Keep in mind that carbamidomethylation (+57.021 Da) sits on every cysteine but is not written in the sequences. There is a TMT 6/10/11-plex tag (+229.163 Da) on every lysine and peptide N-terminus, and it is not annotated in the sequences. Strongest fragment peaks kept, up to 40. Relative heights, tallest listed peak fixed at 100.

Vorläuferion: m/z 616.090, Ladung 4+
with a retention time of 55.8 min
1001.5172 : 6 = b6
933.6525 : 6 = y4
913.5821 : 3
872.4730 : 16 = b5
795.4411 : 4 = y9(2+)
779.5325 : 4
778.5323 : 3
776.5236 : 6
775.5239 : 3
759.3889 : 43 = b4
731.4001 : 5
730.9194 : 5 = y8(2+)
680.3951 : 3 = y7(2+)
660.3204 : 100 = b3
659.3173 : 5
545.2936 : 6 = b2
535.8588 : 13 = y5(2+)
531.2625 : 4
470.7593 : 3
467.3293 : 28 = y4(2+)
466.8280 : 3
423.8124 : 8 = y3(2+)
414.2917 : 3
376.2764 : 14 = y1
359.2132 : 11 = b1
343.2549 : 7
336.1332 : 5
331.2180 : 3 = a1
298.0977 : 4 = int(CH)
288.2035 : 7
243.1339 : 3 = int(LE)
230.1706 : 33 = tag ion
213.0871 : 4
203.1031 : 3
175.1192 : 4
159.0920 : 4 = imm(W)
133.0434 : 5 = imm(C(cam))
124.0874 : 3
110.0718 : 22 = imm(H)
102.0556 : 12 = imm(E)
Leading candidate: EWDVLETECHSLKK
Assignment confidence: 99%
Chemical formula: C101[13C]12H180N23[15N]3O32S; Monoisotopic mass: 2460.3291 Da; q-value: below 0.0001; From protein: Sarcolemmal membrane-associated protein (Slmap, Q3URD3); Residues: 682-695; Organism: Mus musculus; Observed mass: 2460.331 Da; Order not fixed by the main ion series: E8-C9, L12-K13

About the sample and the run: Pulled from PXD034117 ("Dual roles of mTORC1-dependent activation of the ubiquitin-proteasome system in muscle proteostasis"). The analysed material came from Mus musculus. Conditions of this sample: material: skeletal muscle. Protein cleavage by trypsin. Data were collected on Q Exactive HF.